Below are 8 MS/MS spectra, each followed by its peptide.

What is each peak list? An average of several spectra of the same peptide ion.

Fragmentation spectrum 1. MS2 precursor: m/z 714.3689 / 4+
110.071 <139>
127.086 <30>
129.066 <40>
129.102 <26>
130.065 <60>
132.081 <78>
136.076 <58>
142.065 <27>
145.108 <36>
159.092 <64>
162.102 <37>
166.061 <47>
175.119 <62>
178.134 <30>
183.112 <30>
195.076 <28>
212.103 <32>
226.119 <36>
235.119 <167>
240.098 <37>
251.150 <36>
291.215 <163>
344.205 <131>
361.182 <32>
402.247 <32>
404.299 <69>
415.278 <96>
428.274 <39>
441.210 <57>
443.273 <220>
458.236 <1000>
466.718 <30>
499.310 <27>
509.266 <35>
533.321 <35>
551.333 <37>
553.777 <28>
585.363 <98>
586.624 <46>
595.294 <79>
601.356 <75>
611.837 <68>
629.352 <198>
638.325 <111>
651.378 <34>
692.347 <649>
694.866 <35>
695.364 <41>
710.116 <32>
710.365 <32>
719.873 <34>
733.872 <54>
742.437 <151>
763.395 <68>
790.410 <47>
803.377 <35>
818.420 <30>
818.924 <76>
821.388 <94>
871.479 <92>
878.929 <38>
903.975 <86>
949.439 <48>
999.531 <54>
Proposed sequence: [iTRAQ4plex]-AQVWLEQVC[Carbamidomethyl]AHLGLGVQEPHPGER [99%]
Mods: an iTRAQ 4-plex tag on the N-terminus and carbamidomethylation on C9; Backbone bonds with an ion: 19 of 23
Peak labels:
110.071 <139> (imm. H)
127.086 <30> (?)
129.066 <40> (?)
129.102 <26> (?)
130.065 <60> (?)
132.081 <78> (?)
136.076 <58> (?)
142.065 <27> (?)
145.108 <36> (intact tag)
159.092 <64> (imm. W)
162.102 <37> (?)
166.061 <47> (?)
175.119 <62> (y(1))
178.134 <30> (?)
183.112 <30> (?)
195.076 <28> (?)
212.103 <32> (?)
226.119 <36> (?)
235.119 <167> (internal-PH)
240.098 <37> (?)
251.150 <36> (internal-HL)
291.215 <163> (?)
344.205 <131> (b(2))
361.182 <32> (y(3))
402.247 <32> (?)
404.299 <69> (?)
415.278 <96> (a(3))
428.274 <39> (?)
441.210 <57> (y(4)-17)
443.273 <220> (b(3))
458.236 <1000> (y(4))
466.718 <30> (y(8)-17^2)
499.310 <27> (?)
509.266 <35> (y(14)^3)
533.321 <35> (?)
551.333 <37> (?)
553.777 <28> (?)
585.363 <98> (?)
586.624 <46> (?)
595.294 <79> (y(5))
601.356 <75> (a(4))
611.837 <68> (?)
629.352 <198> (b(4))
638.325 <111> (y(12)^2)
651.378 <34> (?)
692.347 <649> (y(6))
694.866 <35> (y(13)^2)
695.364 <41> (y(13)^2 M+1)
710.116 <32> (parent-17^4)
710.365 <32> (parent-17^4 M+1)
719.873 <34> (?)
733.872 <54> (b(11)^2)
742.437 <151> (b(5))
763.395 <68> (y(14)^2)
790.410 <47> (b(12)^2)
803.377 <35> (y(7)-18)
818.420 <30> (?)
818.924 <76> (b(13)^2)
821.388 <94> (y(7))
871.479 <92> (b(6))
878.929 <38> (y(16)^2)
903.975 <86> (b(15)^2)
949.439 <48> (y(8))
999.531 <54> (b(7))

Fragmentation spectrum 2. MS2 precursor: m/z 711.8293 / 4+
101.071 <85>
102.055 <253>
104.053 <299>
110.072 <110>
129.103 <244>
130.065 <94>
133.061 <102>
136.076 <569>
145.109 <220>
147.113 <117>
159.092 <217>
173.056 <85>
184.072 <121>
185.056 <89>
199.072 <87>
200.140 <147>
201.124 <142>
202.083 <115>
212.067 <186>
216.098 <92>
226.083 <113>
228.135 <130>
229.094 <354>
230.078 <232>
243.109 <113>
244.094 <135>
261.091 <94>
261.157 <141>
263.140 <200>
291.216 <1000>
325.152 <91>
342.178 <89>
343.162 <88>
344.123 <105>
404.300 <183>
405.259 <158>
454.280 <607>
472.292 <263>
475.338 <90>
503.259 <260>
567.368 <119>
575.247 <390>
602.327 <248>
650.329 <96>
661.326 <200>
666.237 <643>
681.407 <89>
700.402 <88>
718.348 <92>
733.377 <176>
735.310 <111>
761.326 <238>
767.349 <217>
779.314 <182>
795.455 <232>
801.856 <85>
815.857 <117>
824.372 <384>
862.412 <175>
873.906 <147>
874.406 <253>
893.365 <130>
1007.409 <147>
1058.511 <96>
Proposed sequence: [iTRAQ4plex]-DMC[Carbamidomethyl]DINNMNNDINNNINNIYK[iTRAQ4plex] [90%]
Mods: an iTRAQ 4-plex tag on the N-terminus, carbamidomethylation on C3 and an iTRAQ 4-plex tag on K21; Backbone bonds with an ion: 8 of 20
Peak labels:
101.071 <85> (?)
102.055 <253> (?)
104.053 <299> (imm. M)
110.072 <110> (?)
129.103 <244> (?)
130.065 <94> (?)
133.061 <102> (?)
136.076 <569> (imm. Y)
145.109 <220> (intact tag)
147.113 <117> (?)
159.092 <217> (?)
173.056 <85> (?)
184.072 <121> (?)
185.056 <89> (?)
199.072 <87> (?)
200.140 <147> (?)
201.124 <142> (?)
202.083 <115> (?)
212.067 <186> (?)
216.098 <92> (?)
226.083 <113> (?)
228.135 <130> (?)
229.094 <354> (?)
230.078 <232> (?)
243.109 <113> (?)
244.094 <135> (?)
261.091 <94> (?)
261.157 <141> (?)
263.140 <200> (?)
291.216 <1000> (y(1))
325.152 <91> (?)
342.178 <89> (internal-INN)
343.162 <88> (internal-DIN)
344.123 <105> (internal-NND)
404.300 <183> (?)
405.259 <158> (?)
454.280 <607> (y(2))
472.292 <263> (?)
475.338 <90> (?)
503.259 <260> (?)
567.368 <119> (y(3))
575.247 <390> (?)
602.327 <248> (?)
650.329 <96> (?)
661.326 <200> (?)
666.237 <643> (b(4))
681.407 <89> (y(4))
700.402 <88> (?)
718.348 <92> (?)
733.377 <176> (?)
735.310 <111> (?)
761.326 <238> (?)
767.349 <217> (?)
779.314 <182> (?)
795.455 <232> (y(5))
801.856 <85> (?)
815.857 <117> (?)
824.372 <384> (?)
862.412 <175> (?)
873.906 <147> (?)
874.406 <253> (?)
893.365 <130> (b(6))
1007.409 <147> (b(7))
1058.511 <96> (?)

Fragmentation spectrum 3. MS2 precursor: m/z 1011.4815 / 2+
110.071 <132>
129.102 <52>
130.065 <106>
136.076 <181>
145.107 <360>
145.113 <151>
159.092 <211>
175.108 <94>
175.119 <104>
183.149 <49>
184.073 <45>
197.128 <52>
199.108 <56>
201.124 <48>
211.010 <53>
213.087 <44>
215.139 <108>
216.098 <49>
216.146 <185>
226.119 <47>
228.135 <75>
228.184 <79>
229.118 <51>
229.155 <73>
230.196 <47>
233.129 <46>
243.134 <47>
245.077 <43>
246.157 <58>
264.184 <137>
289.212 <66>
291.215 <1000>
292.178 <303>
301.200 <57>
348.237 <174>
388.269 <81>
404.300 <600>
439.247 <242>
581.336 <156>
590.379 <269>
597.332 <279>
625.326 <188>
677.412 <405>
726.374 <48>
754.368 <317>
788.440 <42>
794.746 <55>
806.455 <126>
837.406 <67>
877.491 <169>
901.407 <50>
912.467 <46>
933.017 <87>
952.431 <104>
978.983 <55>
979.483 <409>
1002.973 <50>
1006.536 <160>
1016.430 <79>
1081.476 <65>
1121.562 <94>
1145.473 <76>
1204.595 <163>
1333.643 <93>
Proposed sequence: [iTRAQ4plex]-FFWEM[Oxidation]DEAESWIK[iTRAQ4plex] [99%]
Mods: an iTRAQ 4-plex tag on the N-terminus, oxidation on M5 and an iTRAQ 4-plex tag on K13; Backbone bonds with an ion: 12 of 12
Peak labels:
110.071 <132> (?)
129.102 <52> (?)
130.065 <106> (?)
136.076 <181> (?)
145.107 <360> (intact tag)
145.113 <151> (?)
159.092 <211> (imm. W)
175.108 <94> (?)
175.119 <104> (?)
183.149 <49> (?)
184.073 <45> (?)
197.128 <52> (?)
199.108 <56> (?)
201.124 <48> (?)
211.010 <53> (?)
213.087 <44> (?)
215.139 <108> (?)
216.098 <49> (?)
216.146 <185> (?)
226.119 <47> (?)
228.135 <75> (?)
228.184 <79> (?)
229.118 <51> (?)
229.155 <73> (?)
230.196 <47> (?)
233.129 <46> (?)
243.134 <47> (?)
245.077 <43> (internal-DE)
246.157 <58> (?)
264.184 <137> (a(1))
289.212 <66> (?)
291.215 <1000> (y(1))
292.178 <303> (b(1))
301.200 <57> (?)
348.237 <174> (?)
388.269 <81> (?)
404.300 <600> (y(2))
439.247 <242> (b(2))
581.336 <156> (?)
590.379 <269> (y(3))
597.332 <279> (a(3))
625.326 <188> (b(3))
677.412 <405> (y(4))
726.374 <48> (a(4))
754.368 <317> (b(4))
788.440 <42> (y(5)-18)
794.746 <55> (?)
806.455 <126> (y(5))
837.406 <67> (b(5)-64)
877.491 <169> (y(6))
901.407 <50> (b(5))
912.467 <46> (?)
933.017 <87> (?)
952.431 <104> (b(6)-64)
978.983 <55> (?)
979.483 <409> (parent-64^2)
1002.973 <50> (parent-17^2)
1006.536 <160> (y(7))
1016.430 <79> (b(6))
1081.476 <65> (b(7)-64)
1121.562 <94> (y(8))
1145.473 <76> (b(7))
1204.595 <163> (y(9)-64)
1333.643 <93> (y(10)-64)

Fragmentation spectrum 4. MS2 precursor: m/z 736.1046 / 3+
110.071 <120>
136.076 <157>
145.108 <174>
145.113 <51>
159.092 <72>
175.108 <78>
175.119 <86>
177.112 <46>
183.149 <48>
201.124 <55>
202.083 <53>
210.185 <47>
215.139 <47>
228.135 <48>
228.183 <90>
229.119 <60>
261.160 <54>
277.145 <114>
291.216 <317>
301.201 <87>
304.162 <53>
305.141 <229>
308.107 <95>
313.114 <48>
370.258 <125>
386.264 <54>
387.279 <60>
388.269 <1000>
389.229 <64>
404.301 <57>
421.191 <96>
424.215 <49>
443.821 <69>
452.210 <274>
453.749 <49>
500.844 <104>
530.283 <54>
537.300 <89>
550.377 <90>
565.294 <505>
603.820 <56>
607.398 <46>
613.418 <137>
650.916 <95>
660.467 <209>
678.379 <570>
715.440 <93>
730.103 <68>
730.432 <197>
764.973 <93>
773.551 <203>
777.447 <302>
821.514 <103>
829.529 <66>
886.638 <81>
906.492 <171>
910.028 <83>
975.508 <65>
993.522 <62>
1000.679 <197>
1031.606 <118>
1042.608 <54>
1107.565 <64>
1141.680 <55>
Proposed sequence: [iTRAQ4plex]-C[Carbamidomethyl]FILVESNVNLLK[iTRAQ4plex]PK[iTRAQ4plex] [99%]
Mods: an iTRAQ 4-plex tag on the N-terminus, carbamidomethylation on C1, an iTRAQ 4-plex tag on K13 and an iTRAQ 4-plex tag on K15; Backbone bonds with an ion: 14 of 14; From protein: Niemann-Pick type C1-related protein (NCR1, Q8I266)
Peak labels:
110.071 <120> (?)
136.076 <157> (?)
145.108 <174> (intact tag)
145.113 <51> (?)
159.092 <72> (?)
175.108 <78> (?)
175.119 <86> (?)
177.112 <46> (?)
183.149 <48> (?)
201.124 <55> (internal-VE-28)
202.083 <53> (internal-SN)
210.185 <47> (?)
215.139 <47> (?)
228.135 <48> (internal-NL)
228.183 <90> (?)
229.119 <60> (internal-VE)
261.160 <54> (internal-FI)
277.145 <114> (a(1))
291.216 <317> (y(1))
301.201 <87> (?)
304.162 <53> (?)
305.141 <229> (b(1))
308.107 <95> (?)
313.114 <48> (?)
370.258 <125> (y(2)-18)
386.264 <54> (?)
387.279 <60> (y(4)^2)
388.269 <1000> (y(2))
389.229 <64> (?)
404.301 <57> (?)
421.191 <96> (?)
424.215 <49> (a(2))
443.821 <69> (y(5)^2)
452.210 <274> (b(2))
453.749 <49> (?)
500.844 <104> (y(6)^2)
530.283 <54> (?)
537.300 <89> (a(3))
550.377 <90> (y(7)^2)
565.294 <505> (b(3))
603.820 <56> (?)
607.398 <46> (y(8)^2)
613.418 <137> (internal-NLLK[iTRAQ4plex])
650.916 <95> (y(9)^2)
660.467 <209> (y(3))
678.379 <570> (b(4))
715.440 <93> (y(10)^2)
730.103 <68> (parent-18^3)
730.432 <197> (parent-17^3)
764.973 <93> (y(11)^2)
773.551 <203> (y(4))
777.447 <302> (b(5))
821.514 <103> (y(12)^2)
829.529 <66> (?)
886.638 <81> (y(5))
906.492 <171> (b(6))
910.028 <83> (b(13)^2)
975.508 <65> (b(7)-18)
993.522 <62> (b(7))
1000.679 <197> (y(6))
1031.606 <118> (?)
1042.608 <54> (?)
1107.565 <64> (b(8))
1141.680 <55> (?)

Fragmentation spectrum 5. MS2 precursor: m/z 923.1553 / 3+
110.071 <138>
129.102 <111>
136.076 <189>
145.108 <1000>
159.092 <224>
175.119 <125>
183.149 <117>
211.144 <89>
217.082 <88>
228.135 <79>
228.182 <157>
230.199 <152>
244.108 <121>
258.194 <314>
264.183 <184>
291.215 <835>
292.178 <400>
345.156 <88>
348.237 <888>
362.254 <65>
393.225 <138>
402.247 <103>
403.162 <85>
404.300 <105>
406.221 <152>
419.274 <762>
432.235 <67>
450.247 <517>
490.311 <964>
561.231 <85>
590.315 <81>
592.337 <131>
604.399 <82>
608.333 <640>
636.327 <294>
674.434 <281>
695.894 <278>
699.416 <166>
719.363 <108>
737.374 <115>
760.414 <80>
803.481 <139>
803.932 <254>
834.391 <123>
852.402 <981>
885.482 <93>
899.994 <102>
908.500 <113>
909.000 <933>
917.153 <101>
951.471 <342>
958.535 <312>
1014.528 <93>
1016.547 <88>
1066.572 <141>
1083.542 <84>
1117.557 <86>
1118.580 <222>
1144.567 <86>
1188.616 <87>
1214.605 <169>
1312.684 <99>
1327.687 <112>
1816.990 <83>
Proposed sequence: [iTRAQ4plex]-FTGWTDVPLSEK[iTRAQ4plex]GEEEAIAAGK[iTRAQ4plex] [99%]
Mods: an iTRAQ 4-plex tag on the N-terminus, an iTRAQ 4-plex tag on K12 and an iTRAQ 4-plex tag on K22; Backbone bonds with an ion: 17 of 21
Peak labels:
110.071 <138> (?)
129.102 <111> (?)
136.076 <189> (?)
145.108 <1000> (intact tag)
159.092 <224> (imm. W)
175.119 <125> (?)
183.149 <117> (internal-PL-28)
211.144 <89> (internal-PL)
217.082 <88> (internal-TD)
228.135 <79> (?)
228.182 <157> (?)
230.199 <152> (?)
244.108 <121> (internal-GW)
258.194 <314> (?)
264.183 <184> (a(1))
291.215 <835> (y(1))
292.178 <400> (b(1))
345.156 <88> (internal-TGW)
348.237 <888> (y(2))
362.254 <65> (?)
393.225 <138> (b(2))
402.247 <103> (internal-EK[iTRAQ4plex])
403.162 <85> (internal-WTD)
404.300 <105> (?)
406.221 <152> (?)
419.274 <762> (y(3))
432.235 <67> (b(3)-18)
450.247 <517> (b(3))
490.311 <964> (y(4))
561.231 <85> (?)
590.315 <81> (?)
592.337 <131> (?)
604.399 <82> (?)
608.333 <640> (a(4))
636.327 <294> (b(4))
674.434 <281> (y(6))
695.894 <278> (y(11)^2)
699.416 <166> (internal-PLSEK[iTRAQ4plex])
719.363 <108> (b(5)-18)
737.374 <115> (b(5))
760.414 <80> (y(12)^2)
803.481 <139> (y(7))
803.932 <254> (y(13)^2)
834.391 <123> (b(6)-18)
852.402 <981> (b(6))
885.482 <93> (?)
899.994 <102> (y(15)-18^2)
908.500 <113> (?)
909.000 <933> (y(15)^2)
917.153 <101> (parent-18^3)
951.471 <342> (b(7))
958.535 <312> (y(16)^2)
1014.528 <93> (?)
1016.547 <88> (?)
1066.572 <141> (y(18)^2)
1083.542 <84> (?)
1117.557 <86> (?)
1118.580 <222> (y(10))
1144.567 <86> (?)
1188.616 <87> (?)
1214.605 <169> (?)
1312.684 <99> (?)
1327.687 <112> (?)
1816.990 <83> (y(15))

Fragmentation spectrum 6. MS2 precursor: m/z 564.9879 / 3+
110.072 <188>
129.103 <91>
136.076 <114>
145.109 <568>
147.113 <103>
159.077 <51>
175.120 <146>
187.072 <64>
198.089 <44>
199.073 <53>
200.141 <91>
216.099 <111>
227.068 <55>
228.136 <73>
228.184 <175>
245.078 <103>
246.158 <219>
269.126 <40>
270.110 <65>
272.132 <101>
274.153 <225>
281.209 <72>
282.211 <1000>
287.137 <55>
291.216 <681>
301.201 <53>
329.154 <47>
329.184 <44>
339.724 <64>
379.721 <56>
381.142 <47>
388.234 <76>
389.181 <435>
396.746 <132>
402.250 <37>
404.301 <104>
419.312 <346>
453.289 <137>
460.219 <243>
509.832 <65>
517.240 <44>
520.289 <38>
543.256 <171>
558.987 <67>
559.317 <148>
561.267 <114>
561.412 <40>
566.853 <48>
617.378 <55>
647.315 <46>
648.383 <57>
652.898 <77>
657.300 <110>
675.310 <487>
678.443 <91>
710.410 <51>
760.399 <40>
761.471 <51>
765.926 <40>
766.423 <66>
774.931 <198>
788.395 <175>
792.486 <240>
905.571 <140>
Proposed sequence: [iTRAQ4plex]-EDATNLLNDK[iTRAQ4plex]K[iTRAQ4plex] [99%]
Mods: an iTRAQ 4-plex tag on the N-terminus, an iTRAQ 4-plex tag on K10 and an iTRAQ 4-plex tag on K11; Backbone bonds with an ion: 10 of 10
Peak labels:
110.072 <188> (?)
129.103 <91> (?)
136.076 <114> (?)
145.109 <568> (intact tag)
147.113 <103> (?)
159.077 <51> (internal-DA-28)
175.120 <146> (?)
187.072 <64> (internal-DA)
198.089 <44> (internal-TN-18)
199.073 <53> (?)
200.141 <91> (internal-NL-28)
216.099 <111> (internal-TN)
227.068 <55> (?)
228.136 <73> (internal-NL)
228.184 <175> (?)
245.078 <103> (?)
246.158 <219> (a(1))
269.126 <40> (internal-ATN-18)
270.110 <65> (?)
272.132 <101> (?)
274.153 <225> (b(1))
281.209 <72> (?)
282.211 <1000> (y(2)^2)
287.137 <55> (internal-ATN)
291.216 <681> (y(1))
301.201 <53> (?)
329.154 <47> (?)
329.184 <44> (internal-TNL)
339.724 <64> (y(3)^2)
379.721 <56> (?)
381.142 <47> (?)
388.234 <76> (y(4)-17^2)
389.181 <435> (b(2))
396.746 <132> (y(4)^2)
402.250 <37> (?)
404.301 <104> (?)
419.312 <346> (?)
453.289 <137> (y(5)^2)
460.219 <243> (b(3))
509.832 <65> (y(6)^2)
517.240 <44> (?)
520.289 <38> (?)
543.256 <171> (b(4)-18)
558.987 <67> (parent-18^3)
559.317 <148> (parent-17^3)
561.267 <114> (b(4))
561.412 <40> (?)
566.853 <48> (y(7)^2)
617.378 <55> (y(8)^2)
647.315 <46> (a(5))
648.383 <57> (?)
652.898 <77> (y(9)^2)
657.300 <110> (b(5)-18)
675.310 <487> (b(5))
678.443 <91> (y(3))
710.410 <51> (y(10)^2)
760.399 <40> (a(6))
761.471 <51> (?)
765.926 <40> (?)
766.423 <66> (?)
774.931 <198> (?)
788.395 <175> (b(6))
792.486 <240> (y(4))
905.571 <140> (y(5))

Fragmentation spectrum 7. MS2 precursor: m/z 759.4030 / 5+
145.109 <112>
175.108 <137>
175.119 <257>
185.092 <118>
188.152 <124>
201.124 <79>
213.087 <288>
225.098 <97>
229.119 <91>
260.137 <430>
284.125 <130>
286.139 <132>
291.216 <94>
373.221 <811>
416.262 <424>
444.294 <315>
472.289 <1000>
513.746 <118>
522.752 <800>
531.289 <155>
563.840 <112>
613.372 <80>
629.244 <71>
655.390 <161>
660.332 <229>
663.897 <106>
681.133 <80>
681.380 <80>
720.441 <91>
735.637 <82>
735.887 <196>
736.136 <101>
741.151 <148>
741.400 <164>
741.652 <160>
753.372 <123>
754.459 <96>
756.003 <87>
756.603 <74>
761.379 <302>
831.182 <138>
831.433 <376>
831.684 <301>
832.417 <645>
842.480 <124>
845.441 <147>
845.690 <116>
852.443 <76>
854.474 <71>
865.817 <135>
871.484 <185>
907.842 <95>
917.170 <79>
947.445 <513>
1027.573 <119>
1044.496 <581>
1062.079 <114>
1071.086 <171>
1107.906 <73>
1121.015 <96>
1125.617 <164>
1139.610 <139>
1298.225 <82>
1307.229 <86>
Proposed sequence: [iTRAQ4plex]-DLVPLGDK[iTRAQ4plex]VTILGETAERLSESHPDATEDLQR [99%]
Mods: an iTRAQ 4-plex tag on the N-terminus and an iTRAQ 4-plex tag on K8; Backbone bonds with an ion: 19 of 31
Peak labels:
145.109 <112> (intact tag)
175.108 <137> (?)
175.119 <257> (y(1))
185.092 <118> (internal-PD-28)
188.152 <124> (?)
201.124 <79> (internal-VT)
213.087 <288> (internal-PD)
225.098 <97> (internal-SH)
229.119 <91> (internal-DL)
260.137 <430> (b(1))
284.125 <130> (internal-PDA)
286.139 <132> (internal-LGD)
291.216 <94> (?)
373.221 <811> (b(2))
416.262 <424> (y(3))
444.294 <315> (a(3))
472.289 <1000> (b(3))
513.746 <118> (y(9)-18^2)
522.752 <800> (y(9)^2)
531.289 <155> (y(4))
563.840 <112> (b(8)^2)
613.372 <80> (b(9)^2)
629.244 <71> (internal-PDATED)
655.390 <161> (b(10)-17^2)
660.332 <229> (y(5))
663.897 <106> (b(10)^2)
681.133 <80> (?)
681.380 <80> (?)
720.441 <91> (b(11)^2)
735.637 <82> (?)
735.887 <196> (?)
736.136 <101> (?)
741.151 <148> (?)
741.400 <164> (?)
741.652 <160> (?)
753.372 <123> (?)
754.459 <96> (internal-PLGDK[iTRAQ4plex]V)
756.003 <87> (parent-17^5)
756.603 <74> (?)
761.379 <302> (y(6))
831.182 <138> (?)
831.433 <376> (?)
831.684 <301> (?)
832.417 <645> (y(7))
842.480 <124> (b(21)^3)
845.441 <147> (?)
845.690 <116> (?)
852.443 <76> (?)
854.474 <71> (b(7))
865.817 <135> (?)
871.484 <185> (b(22)^3)
907.842 <95> (?)
917.170 <79> (b(23)^3)
947.445 <513> (y(8))
1027.573 <119> (?)
1044.496 <581> (y(9))
1062.079 <114> (?)
1071.086 <171> (?)
1107.906 <73> (y(29)^3)
1121.015 <96> (y(20)^2)
1125.617 <164> (?)
1139.610 <139> (?)
1298.225 <82> (?)
1307.229 <86> (?)

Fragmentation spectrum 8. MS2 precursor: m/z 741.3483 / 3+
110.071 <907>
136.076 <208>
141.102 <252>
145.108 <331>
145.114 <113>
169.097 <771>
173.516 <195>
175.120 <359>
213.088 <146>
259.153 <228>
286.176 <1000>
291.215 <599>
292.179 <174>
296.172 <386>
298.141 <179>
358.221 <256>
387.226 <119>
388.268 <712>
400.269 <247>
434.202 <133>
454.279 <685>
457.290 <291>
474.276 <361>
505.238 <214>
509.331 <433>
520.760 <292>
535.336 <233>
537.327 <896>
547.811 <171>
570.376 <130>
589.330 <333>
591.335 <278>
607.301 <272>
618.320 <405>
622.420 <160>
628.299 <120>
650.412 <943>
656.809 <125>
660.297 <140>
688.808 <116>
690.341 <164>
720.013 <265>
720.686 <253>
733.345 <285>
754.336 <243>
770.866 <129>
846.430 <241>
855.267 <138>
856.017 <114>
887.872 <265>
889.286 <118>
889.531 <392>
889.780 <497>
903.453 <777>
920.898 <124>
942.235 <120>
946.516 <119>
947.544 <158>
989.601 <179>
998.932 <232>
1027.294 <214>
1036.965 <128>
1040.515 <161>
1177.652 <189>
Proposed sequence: [iTRAQ4plex]-FWEM[Oxidation]IGEEHGIDLAGSDR [98%]
Mods: an iTRAQ 4-plex tag on the N-terminus and oxidation on M4; Backbone bonds with an ion: 11 of 17
Peak labels:
110.071 <907> (imm. H)
136.076 <208> (?)
141.102 <252> (?)
145.108 <331> (intact tag)
145.114 <113> (?)
169.097 <771> (?)
173.516 <195> (?)
175.120 <359> (y(1))
213.088 <146> (?)
259.153 <228> (?)
286.176 <1000> (?)
291.215 <599> (?)
292.179 <174> (b(1))
296.172 <386> (?)
298.141 <179> (?)
358.221 <256> (?)
387.226 <119> (?)
388.268 <712> (?)
400.269 <247> (?)
434.202 <133> (y(4))
454.279 <685> (?)
457.290 <291> (?)
474.276 <361> (?)
505.238 <214> (y(5))
509.331 <433> (?)
520.760 <292> (y(10)^2)
535.336 <233> (?)
537.327 <896> (?)
547.811 <171> (?)
570.376 <130> (?)
589.330 <333> (?)
591.335 <278> (?)
607.301 <272> (b(3))
618.320 <405> (y(6))
622.420 <160> (?)
628.299 <120> (?)
650.412 <943> (?)
656.809 <125> (?)
660.297 <140> (b(9)^2)
688.808 <116> (b(10)^2)
690.341 <164> (b(4)-64)
720.013 <265> (parent-64^3)
720.686 <253> (?)
733.345 <285> (y(7))
754.336 <243> (b(4))
770.866 <129> (?)
846.430 <241> (y(8))
855.267 <138> (?)
856.017 <114> (?)
887.872 <265> (?)
889.286 <118> (?)
889.531 <392> (?)
889.780 <497> (?)
903.453 <777> (y(9))
920.898 <124> (?)
942.235 <120> (?)
946.516 <119> (?)
947.544 <158> (?)
989.601 <179> (?)
998.932 <232> (?)
1027.294 <214> (?)
1036.965 <128> (?)
1040.515 <161> (y(10))
1177.652 <189> (?)

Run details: Sample origin: Plasmodium falciparum. The spectra were recorded with HCD fragmentation.